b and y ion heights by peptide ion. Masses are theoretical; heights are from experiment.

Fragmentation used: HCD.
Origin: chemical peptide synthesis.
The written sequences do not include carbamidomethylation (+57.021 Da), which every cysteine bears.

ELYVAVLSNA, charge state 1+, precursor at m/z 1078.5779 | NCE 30
204.098, 4.0 (y2); 243.134, 34.0 (b2); 291.130, 10.0 (y3); 404.214, 12.0 (y4); 406.197, 55.0 (b3); 503.282, 5.0 (y5); 505.266, 34.0 (b4); 576.303, 100.0 (b5); 675.371, 51.0 (b6); 788.455, 9.0 (b7)

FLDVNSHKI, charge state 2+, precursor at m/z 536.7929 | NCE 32
132.102, 1.0 (y1); 260.197, 11.0 (y2); 261.160, 23.0 (b2); 349.203, 3.0 (y6^2+); 376.187, 22.0 (b3); 397.256, 12.0 (y3); 406.717, 7.0 (y7^2+); 463.259, 13.0 (y8^2+); 484.288, 9.0 (y4); 598.331, 21.0 (y5);
697.399, 22.0 (y6); 812.426, 100.0 (y7); 925.510, 20.0 (y8); 941.484, 2.0 (b8)

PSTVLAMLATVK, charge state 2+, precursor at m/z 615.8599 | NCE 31
147.113, 27.8 (y1); 185.092, 31.9 (b2); 246.181, 13.9 (y2); 286.140, 27.8 (b3); 347.229, 16.7 (y3); 385.208, 31.9 (b4); 418.266, 11.1 (y4); 498.292, 16.7 (b5); 531.350, 11.1 (y5); 569.329, 11.1 (b6);
662.391, 30.6 (y6); 733.428, 81.9 (y7); 846.512, 100.0 (y8); 945.580, 33.3 (y9); 1046.628, 51.4 (y10); 1133.660, 43.1 (y11)

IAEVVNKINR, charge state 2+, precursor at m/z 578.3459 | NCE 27
175.119, 15.0 (y1); 185.128, 42.0 (b2); 289.162, 9.0 (y2); 314.171, 52.0 (b3); 372.230, 6.0 (y6^2+); 402.246, 21.0 (y3); 413.239, 26.0 (b4); 421.764, 35.0 (y7^2+); 486.285, 62.0 (y8^2+); 512.308, 7.0 (b5);
521.804, 100.0 (y9^2+); 530.341, 14.0 (y4); 644.384, 64.0 (y5); 743.452, 96.0 (y6); 754.446, 4.0 (b7); 842.521, 43.0 (y7); 867.530, 6.0 (b8); 971.563, 57.0 (y8); 981.573, 4.0 (b9); 1042.600, 20.0 (y9)

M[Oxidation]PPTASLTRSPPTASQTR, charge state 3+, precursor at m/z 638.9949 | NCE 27
245.095, 8.0 (b2); 429.227, 4.5 (y8^2+); 529.769, 2.3 (b10^2+); 578.295, 1.1 (b11^2+); 601.318, 4.5 (y11^2+); 657.860, 3.4 (y12^2+); 701.376, 14.8 (y13^2+); 736.894, 15.9 (y14^2+); 760.395, 5.7 (y7); 787.418, 19.3 (y15^2+);
835.945, 100.0 (y16^2+); 857.448, 3.4 (y8); 884.471, 18.2 (y17^2+); 944.480, 2.3 (y9)

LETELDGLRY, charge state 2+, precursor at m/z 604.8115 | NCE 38
182.081, 9.0 (y1); 243.134, 42.0 (b2); 338.182, 8.0 (y2); 344.182, 11.0 (b3); 451.266, 3.0 (y3); 508.288, 100.0 (y4); 623.315, 39.0 (y5); 736.399, 52.0 (y6); 865.441, 27.0 (y7); 966.489, 78.0 (y8);
1095.532, 16.0 (y9)

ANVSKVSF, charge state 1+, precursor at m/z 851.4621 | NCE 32
186.087, 75.0 (b2); 285.156, 64.0 (b3); 372.188, 58.0 (b4); 480.282, 17.0 (y4); 500.283, 18.0 (b5); 567.314, 14.0 (y5); 599.351, 100.0 (b6); 686.383, 24.0 (b7)

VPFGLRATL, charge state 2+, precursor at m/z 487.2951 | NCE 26
197.128, 7.0 (b2); 344.197, 1.0 (b3); 389.235, 3.0 (y7^2+); 421.748, 2.0 (b8^2+); 437.761, 100.0 (y8^2+); 460.288, 1.0 (y4); 573.372, 1.0 (y5); 630.393, 15.0 (y6); 777.462, 24.0 (y7); 874.515, 9.0 (y8)

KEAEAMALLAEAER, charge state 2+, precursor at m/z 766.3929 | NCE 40
175.119, 100.0 (y1); 258.145, 22.7 (b2); 304.162, 10.6 (y2); 329.182, 18.2 (b3); 375.199, 48.5 (y3); 458.225, 7.6 (b4); 504.241, 13.6 (y4); 529.262, 9.1 (b5); 575.278, 34.8 (y5); 660.302, 3.0 (b6);
688.362, 39.4 (y6); 731.339, 6.1 (b7); 801.446, 39.4 (y7); 844.423, 4.5 (b8); 872.484, 68.2 (y8); 1003.524, 53.0 (y9); 1074.561, 60.6 (y10); 1203.604, 27.3 (y11); 1274.641, 53.0 (y12); 1403.683, 18.2 (y13)

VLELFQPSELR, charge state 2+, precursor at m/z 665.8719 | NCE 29
175.119, 4.0 (y1); 213.160, 41.0 (b2); 288.203, 6.0 (y2); 342.202, 41.0 (b3); 438.732, 2.0 (y7^2+); 455.286, 11.0 (b4); 504.278, 3.0 (y4); 601.330, 100.0 (y5); 616.338, 2.0 (y10^2+); 729.389, 40.0 (y6);
730.413, 8.0 (b6); 876.457, 74.0 (y7); 989.541, 35.0 (y8); 1118.584, 49.0 (y9); 1231.668, 2.0 (y10)

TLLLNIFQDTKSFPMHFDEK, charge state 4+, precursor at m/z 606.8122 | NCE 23
147.113, 1.4 (y1); 215.139, 57.5 (b2); 276.155, 15.1 (y2); 328.223, 19.2 (b3); 441.307, 4.1 (b4); 452.205, 6.8 (y7^2+); 456.220, 1.4 (y11^3+); 555.350, 1.4 (b5); 586.271, 12.3 (y14^3+); 623.966, 6.8 (y15^3+);
661.980, 39.7 (y16^3+); 668.434, 1.4 (b6); 675.310, 1.4 (y5); 683.827, 2.7 (y11^2+); 699.675, 50.7 (y17^3+); 717.031, 2.7 (b18^3+); 737.370, 100.0 (y18^3+); 741.340, 6.8 (y12^2+); 775.065, 1.4 (y19^3+); 805.369, 5.5 (y13^2+);
878.904, 24.7 (y14^2+); 903.403, 8.2 (y7); 935.446, 6.8 (y15^2+); 992.467, 19.2 (y16^2+); 1049.009, 1.4 (y17^2+)